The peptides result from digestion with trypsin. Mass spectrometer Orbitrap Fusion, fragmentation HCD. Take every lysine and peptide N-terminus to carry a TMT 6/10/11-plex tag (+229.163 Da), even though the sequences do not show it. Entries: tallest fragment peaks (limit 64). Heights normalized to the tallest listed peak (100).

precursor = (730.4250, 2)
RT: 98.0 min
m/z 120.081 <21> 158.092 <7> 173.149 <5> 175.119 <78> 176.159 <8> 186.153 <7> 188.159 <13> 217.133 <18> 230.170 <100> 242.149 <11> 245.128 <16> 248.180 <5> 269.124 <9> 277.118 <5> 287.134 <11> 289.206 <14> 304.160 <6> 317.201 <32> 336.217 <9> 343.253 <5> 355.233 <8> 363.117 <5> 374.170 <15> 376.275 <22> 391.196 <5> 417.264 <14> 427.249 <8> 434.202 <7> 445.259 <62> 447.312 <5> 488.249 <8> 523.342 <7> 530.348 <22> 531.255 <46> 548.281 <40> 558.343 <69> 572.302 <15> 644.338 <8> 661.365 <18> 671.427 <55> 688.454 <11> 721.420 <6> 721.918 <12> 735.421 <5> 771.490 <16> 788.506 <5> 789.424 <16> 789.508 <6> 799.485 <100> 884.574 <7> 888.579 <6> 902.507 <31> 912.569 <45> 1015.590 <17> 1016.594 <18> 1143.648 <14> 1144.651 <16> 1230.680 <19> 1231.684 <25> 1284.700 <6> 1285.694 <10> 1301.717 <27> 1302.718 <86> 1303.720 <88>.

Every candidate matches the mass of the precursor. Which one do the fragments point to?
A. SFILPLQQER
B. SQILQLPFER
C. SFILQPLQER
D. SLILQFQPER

B, SQILQLPFER. Looking at matched b and y ions, we get 4 for A, 14 for B, 4 for C and 4 for D.

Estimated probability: 99%
Annotated peaks: immonium F at 120.081, y1-NH3 at 158.092, y1 at 175.119, internal-PF-CO at 217.133, tag ion at 230.170, internal-QI at 242.149, internal-PF at 245.128, internal-FE at 277.118, y2-NH3 at 287.134, a1 at 289.206, y2 at 304.160, b1 at 317.201, internal-QIL at 355.233, internal-PFE at 374.170, a2 at 417.264, b2-H2O at 427.249, y3-NH3 at 434.202, b2 at 445.259, a3 at 530.348, y4-NH3 at 531.255, y4 at 548.281, b3 at 558.343, y5-NH3 at 644.338, y5 at 661.365, b4 at 671.427, p-H2O(2+) at 721.420, p-NH3(2+) at 721.918, a5 at 771.490, y6 at 789.424, b5 at 799.485, a6 at 884.574, y7 at 902.507, b6 at 912.569, y8 at 1015.590, y8 iso1 at 1016.594, y9 at 1143.648, y9 iso1 at 1144.651